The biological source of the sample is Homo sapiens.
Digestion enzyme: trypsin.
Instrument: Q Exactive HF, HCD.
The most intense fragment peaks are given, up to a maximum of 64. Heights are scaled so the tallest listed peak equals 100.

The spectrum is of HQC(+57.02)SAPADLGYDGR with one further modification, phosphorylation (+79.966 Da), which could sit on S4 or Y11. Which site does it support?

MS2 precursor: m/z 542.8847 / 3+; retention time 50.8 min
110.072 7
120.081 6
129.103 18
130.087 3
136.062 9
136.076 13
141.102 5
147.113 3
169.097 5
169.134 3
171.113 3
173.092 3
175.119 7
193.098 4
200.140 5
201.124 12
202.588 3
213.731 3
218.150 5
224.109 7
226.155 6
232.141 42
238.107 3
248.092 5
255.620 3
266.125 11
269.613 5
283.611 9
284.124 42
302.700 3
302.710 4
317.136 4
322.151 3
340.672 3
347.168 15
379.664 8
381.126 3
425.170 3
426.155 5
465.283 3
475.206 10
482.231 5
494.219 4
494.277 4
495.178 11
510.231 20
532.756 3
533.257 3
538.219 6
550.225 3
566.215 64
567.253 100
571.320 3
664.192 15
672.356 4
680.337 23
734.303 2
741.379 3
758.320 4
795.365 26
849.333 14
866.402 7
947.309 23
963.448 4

Modification site S4, peptide HQC(+57.02)S(+79.97)APADLGYDGR. Evidence: y5 at 567.253, y7 at 795.365 and b8 at 947.309. Fits S4. Does not fit Y11.

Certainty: 99%
Annotation: immonium H at 110.07; immonium Y at 136.08; int(AP-CO) at 141.10; int(AP) at 169.10; int(LG) at 171.11; y1 at 175.12; y2 at 232.14; b4-H3PO4^2+ at 248.09; y4^2+ at 255.62; b2 at 266.13; b5-H3PO4^2+ at 283.61; int(PAD) at 284.12; y6^2+ at 340.67; y3 at 347.17; b6^2+ at 381.13; b8-H3PO4^2+ at 425.17; b3 at 426.16; y9^2+ at 482.23; b4-H3PO4 at 495.18; y4 at 510.23; y5-NH3 at 550.23; b5-H3PO4 at 566.22; y5 at 567.25; b5 at 664.19; y6 at 680.34; b7-H3PO4 at 734.30; y7 at 795.37; b8-H3PO4 at 849.33; y8 at 866.40; b8 at 947.31; y9 at 963.45